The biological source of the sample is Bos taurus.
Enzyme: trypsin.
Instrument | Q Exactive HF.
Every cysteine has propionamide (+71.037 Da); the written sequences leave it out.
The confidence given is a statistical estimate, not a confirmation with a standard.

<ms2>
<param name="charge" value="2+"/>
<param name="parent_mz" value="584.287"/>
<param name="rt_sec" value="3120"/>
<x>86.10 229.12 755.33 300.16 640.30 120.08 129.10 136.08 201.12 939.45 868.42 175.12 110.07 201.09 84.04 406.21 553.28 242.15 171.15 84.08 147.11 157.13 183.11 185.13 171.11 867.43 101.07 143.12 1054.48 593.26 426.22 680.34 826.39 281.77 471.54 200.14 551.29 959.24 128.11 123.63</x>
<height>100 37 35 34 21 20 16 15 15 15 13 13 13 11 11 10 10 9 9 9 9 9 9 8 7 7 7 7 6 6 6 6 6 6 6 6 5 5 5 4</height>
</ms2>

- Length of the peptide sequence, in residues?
  Its length is 11 residues.

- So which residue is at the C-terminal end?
  R, that is, arginine.

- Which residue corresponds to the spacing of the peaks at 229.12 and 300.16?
  Gap: 71.04 | Match: alanine (A) | Residue mass: 71.04

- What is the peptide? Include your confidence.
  {"LDALDSFGSSR": 0.99}

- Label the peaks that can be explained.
  175.12 y_1
406.21 y_4
553.28 y_5
640.30 y_6
755.33 y_7
868.42 y_8
939.45 y_9
1054.48 y_10
229.12 b_2
300.16 b_3
201.12 a_2
157.13 int. AL-CO
185.13 int. AL
86.10 L/I immonium
120.08 F immonium